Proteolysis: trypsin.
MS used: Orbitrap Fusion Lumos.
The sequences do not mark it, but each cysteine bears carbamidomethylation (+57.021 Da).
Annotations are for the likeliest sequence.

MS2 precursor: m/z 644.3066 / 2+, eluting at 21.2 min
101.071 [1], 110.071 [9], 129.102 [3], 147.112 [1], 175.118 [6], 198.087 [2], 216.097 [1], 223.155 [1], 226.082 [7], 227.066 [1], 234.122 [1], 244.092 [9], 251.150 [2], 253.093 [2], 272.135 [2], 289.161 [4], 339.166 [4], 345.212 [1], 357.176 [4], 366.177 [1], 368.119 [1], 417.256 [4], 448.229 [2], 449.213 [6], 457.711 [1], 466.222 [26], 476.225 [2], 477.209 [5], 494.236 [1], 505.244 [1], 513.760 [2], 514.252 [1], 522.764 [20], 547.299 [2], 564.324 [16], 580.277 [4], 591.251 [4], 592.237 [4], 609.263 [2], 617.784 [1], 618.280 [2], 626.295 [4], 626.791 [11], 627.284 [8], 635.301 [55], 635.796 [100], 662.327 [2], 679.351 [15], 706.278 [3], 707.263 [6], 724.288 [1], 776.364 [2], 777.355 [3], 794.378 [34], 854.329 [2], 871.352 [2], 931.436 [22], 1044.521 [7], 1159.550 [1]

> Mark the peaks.
175.118 (y1), 289.161 (y2), 417.256 (y3), 564.324 (y4), 679.351 (y5), 794.378 (y6), 931.436 (y7), 466.222 (y7^2), 1044.521 (y8), 522.764 (y8^2), 1159.550 (y9), 580.277 (y9^2), 244.092 (b2), 357.176 (b3), 494.236 (b4), 609.263 (b5), 724.288 (b6), 871.352 (b7), 272.135 (y2-NH3), 547.299 (y4-NH3), 662.327 (y5-NH3), 776.364 (y6-H2O), 777.355 (y6-NH3), 457.711 (y7-NH3^2), 513.760 (y8-H2O^2), 514.252 (y8-NH3^2), 226.082 (b2-H2O), 227.066 (b2-NH3), 339.166 (b3-H2O), 476.225 (b4-H2O), 477.209 (b4-NH3), 591.251 (b5-H2O), 592.237 (b5-NH3), 706.278 (b6-H2O), 707.263 (b6-NH3), 854.329 (b7-NH3), 101.071 (a1), 216.097 (a2), 635.301 (p-H2O^2), 635.796 (p-NH3^2), 223.155 (LH-CO internal), 251.150 (LH internal), 253.093 (HD internal), 366.177 (DLH internal), 368.119 (HDD internal), 110.071 (Imm-H)

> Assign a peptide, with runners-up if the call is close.
QDLHDDFKNR
Match confidence: 99%
Other candidates: none found

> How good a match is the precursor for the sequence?
The error is -1.3 ppm, given a calculated m/z of 644.3075.

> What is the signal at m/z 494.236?
The signal at m/z 494.236 corresponds to b4, namely the first 4 residues (QDLH), charge 1+.

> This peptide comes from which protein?
Peptidylprolyl isomerase (CTM50_06660, A0A2A6ENP0), residues 151 to 160 (other genes whose proteins hold it: 11).

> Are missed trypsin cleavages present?
Missed cleavage count: 1; located after K8.